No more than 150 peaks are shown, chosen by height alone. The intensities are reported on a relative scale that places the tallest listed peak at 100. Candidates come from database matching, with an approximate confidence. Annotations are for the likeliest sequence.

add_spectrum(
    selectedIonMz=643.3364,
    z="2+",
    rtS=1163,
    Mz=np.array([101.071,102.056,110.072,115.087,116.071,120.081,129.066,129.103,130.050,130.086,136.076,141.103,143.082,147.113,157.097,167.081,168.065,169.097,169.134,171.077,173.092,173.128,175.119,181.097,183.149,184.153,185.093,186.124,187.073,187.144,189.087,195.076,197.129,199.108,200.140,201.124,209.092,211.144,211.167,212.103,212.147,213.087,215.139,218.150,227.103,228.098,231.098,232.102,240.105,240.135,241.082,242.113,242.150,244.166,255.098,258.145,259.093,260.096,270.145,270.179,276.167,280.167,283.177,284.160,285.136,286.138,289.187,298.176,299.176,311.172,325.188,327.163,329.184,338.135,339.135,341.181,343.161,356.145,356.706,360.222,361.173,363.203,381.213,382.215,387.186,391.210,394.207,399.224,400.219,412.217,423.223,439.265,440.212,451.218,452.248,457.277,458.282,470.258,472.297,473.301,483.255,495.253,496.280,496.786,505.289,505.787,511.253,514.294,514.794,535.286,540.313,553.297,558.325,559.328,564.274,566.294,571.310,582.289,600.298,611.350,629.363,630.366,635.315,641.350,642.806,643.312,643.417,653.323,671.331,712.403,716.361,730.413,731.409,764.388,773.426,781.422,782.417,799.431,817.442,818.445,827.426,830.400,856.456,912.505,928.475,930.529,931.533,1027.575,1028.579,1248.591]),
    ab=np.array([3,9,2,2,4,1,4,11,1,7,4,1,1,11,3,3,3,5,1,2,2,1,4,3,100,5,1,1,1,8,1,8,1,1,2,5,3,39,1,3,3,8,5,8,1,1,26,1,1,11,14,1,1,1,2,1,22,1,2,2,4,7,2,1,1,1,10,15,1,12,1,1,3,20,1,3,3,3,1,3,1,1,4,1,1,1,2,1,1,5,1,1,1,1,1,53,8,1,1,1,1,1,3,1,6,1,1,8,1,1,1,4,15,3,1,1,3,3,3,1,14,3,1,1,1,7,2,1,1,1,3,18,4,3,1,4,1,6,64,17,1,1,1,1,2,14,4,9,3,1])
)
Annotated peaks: 102.06 is a_1, 115.09 is internal AA-CO, 129.10 is y_1-H2O, 130.09 is y_1-NH3, 141.10 is internal PA-CO, 143.08 is internal AA, 147.11 is y_1, 169.10 is internal PA, 171.08 is internal ST-H2O, 173.09 is internal TA, 181.10 is internal TP-H2O, 183.15 is internal PL-CO, 184.15 is internal PL-CO isotope, 189.09 is internal ST, 199.11 is internal TP, 200.14 is y_2-H2O, 201.12 is y_2-NH3, 209.09 is internal EP-H2O, 211.14 is internal PL, 212.15 is internal PL isotope, 218.15 is y_2, 227.10 is internal EP, 231.10 is a_2, 232.10 is a_2 isotope, 240.14 is internal PAA, 241.08 is b_2-H2O, 259.09 is b_2, 260.10 is b_2 isotope, 270.15 is internal ATP, 280.17 is internal PLS-H2O, 289.19 is y_3, 298.18 is internal PLS, 299.18 is internal PLS isotope, 311.17 is internal PAAA, 338.14 is b_3-H2O, 339.14 is b_3-H2O isotope, 341.18 is internal ATPA, 356.15 is b_3, 356.71 is y_8-H2O^2, 360.22 is y_4, 361.17 is internal STAT, 399.22 is internal PLST, 400.22 is y_9-H2O^2, 451.22 is b_4-H2O, 457.28 is y_5, 458.28 is y_5 isotope, 470.26 is internal PLSTA, 505.29 is y_11-H2O^2, 505.79 is y_11-H2O^2 isotope, 514.29 is y_11^2, 514.79 is y_11^2 isotope, 540.31 is y_6-H2O, 558.33 is y_6, 559.33 is y_6 isotope, 571.31 is internal PLSTAT, 611.35 is y_7-H2O, 629.36 is y_7, 630.37 is y_7 isotope, 712.40 is y_8-H2O, 730.41 is y_8, 799.43 is y_9-H2O, 817.44 is y_9, 818.45 is y_9 isotope, 930.53 is y_10, 931.53 is y_10 isotope, 1027.58 is y_11, 1028.58 is y_11 isotope
Best hit: EEPLSTATPAAAK
P(correct): 99%
Modifications: none
Precursor error: +1.6 ppm
Share of listed intensity explained: 78%
Bond coverage: 11 of 12
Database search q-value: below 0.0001
Taxon: Felis catus
Observed mass: 1284.658 Da
Order not fixed by the main ion series: none

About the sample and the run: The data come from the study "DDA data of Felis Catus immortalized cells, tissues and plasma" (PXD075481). The sample was sourced from Felis catus. Tissue homogenized in 8 M urea, reduced (TCEP), alkylated (iodoacetamide), trypsin digested, C18 cleaned; nanoLC DDA on Q Exactive HF, mostly 4 h gradients, three replicate runs per tissue. Experimental condition: material: brain tissue; health: healthy. Peptides were produced with trypsin as the protease. The fragmentation method was HCD, and the measurements were made on Q Exactive HF.